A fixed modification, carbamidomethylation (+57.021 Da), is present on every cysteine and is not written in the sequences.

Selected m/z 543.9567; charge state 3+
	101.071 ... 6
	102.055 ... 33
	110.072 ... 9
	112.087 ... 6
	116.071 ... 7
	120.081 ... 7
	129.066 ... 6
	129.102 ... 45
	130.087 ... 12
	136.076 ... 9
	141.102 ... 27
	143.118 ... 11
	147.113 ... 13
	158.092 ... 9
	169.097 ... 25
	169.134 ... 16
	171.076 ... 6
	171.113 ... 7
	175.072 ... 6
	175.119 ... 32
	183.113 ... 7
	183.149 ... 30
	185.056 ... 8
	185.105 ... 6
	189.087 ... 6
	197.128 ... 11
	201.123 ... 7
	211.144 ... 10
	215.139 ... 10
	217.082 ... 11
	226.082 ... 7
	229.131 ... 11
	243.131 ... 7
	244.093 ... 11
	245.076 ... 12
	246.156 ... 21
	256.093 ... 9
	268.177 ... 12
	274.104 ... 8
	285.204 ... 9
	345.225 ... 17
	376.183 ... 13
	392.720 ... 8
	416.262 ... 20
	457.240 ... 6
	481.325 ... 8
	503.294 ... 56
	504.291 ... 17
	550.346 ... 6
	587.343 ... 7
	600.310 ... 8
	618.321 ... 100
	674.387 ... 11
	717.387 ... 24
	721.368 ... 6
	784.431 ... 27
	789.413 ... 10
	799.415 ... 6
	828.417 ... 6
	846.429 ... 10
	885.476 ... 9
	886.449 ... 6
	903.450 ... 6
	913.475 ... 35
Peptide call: KRPVSTDEVDSAVAR
Reliability: very high
Molecular formula: C67H116N22O25 | Theoretical neutral mass: 1628.8482 Da | Taxon: Bordetella bronchiseptica
Explained peaks: E immonium (102.055); R-NH3 immonium (112.087); int AV-CO (143.118); y1-NH3 (158.092); int PV-CO (169.134); int ST-H2O (171.076); int AV (171.113); y1 (175.119); int ST (189.087); int PV (197.128); int TD (217.082); y2-NH3 (229.131); int DE (245.076); y2 (246.156); int DSA-H2O (256.093); b2-NH3 (268.177); int DSA (274.104); b2 (285.204); y3 (345.225); b7++ (392.720); y4 (416.262); b8++ (457.240); b4 (481.325); y5 (503.294); b5-H2O (550.346); y6-H2O (600.310); y6 (618.321); y7 (717.387); b7 (784.431); y8-H2O (828.417); y8 (846.429); a8 (885.476); b8 (913.475)

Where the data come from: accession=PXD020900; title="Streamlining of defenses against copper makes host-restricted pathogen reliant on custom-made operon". Sample source (organism): Bordetella bronchiseptica. The sample: material: cells; medium: Stainer-Scholte medium. Protein cleavage by trypsin. Analysis was carried out on Q Exactive.